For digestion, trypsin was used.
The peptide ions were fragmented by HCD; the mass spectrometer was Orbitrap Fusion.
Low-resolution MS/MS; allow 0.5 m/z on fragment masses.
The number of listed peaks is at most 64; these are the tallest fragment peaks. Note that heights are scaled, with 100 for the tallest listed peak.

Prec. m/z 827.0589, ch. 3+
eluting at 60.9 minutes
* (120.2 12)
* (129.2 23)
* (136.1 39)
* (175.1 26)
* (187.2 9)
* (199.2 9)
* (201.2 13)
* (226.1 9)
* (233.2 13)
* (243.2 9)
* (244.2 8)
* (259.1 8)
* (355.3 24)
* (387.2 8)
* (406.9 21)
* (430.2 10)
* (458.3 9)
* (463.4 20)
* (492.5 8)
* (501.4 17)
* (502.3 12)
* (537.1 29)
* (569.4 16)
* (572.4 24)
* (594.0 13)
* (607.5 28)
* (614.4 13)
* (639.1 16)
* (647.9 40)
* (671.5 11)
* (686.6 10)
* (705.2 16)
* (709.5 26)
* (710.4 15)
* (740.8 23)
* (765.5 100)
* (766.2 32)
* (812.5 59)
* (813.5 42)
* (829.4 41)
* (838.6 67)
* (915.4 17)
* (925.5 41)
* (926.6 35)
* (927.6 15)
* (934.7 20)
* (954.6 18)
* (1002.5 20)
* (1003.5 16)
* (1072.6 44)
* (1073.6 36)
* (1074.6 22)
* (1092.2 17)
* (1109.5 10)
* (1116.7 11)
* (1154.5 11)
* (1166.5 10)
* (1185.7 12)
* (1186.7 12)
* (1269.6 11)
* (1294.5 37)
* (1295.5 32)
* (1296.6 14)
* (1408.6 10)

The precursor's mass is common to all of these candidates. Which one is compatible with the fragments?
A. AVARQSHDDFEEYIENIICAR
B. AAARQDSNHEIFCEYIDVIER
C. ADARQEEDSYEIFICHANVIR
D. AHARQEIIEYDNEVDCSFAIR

C. Series b and y, matched ions: 2 for A, 2 for B, 21 for C and 1 for D.

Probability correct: 0.99
What each peak is: 120.2 (F immonium), 136.1 (Y immonium), 175.1 (y1), 187.2 (b2), 355.3 (y6++), 387.2 (y3), 406.9 (y7++), 458.3 (b8++), 463.4 (y8++), 501.4 (y4), 537.1 (y9++), 572.4 (y5), 647.9 (b11++), 709.5 (y6), 710.4 (y6 iso1), 765.5 (y19+++), 812.5 (y7), 915.4 (b8), 925.5 (y8), 954.6 (b16++), 1002.5 (b9), 1072.6 (y9), 1073.6 (y9 iso1), 1185.7 (y10), 1294.5 (b11), 1295.5 (b11 iso1)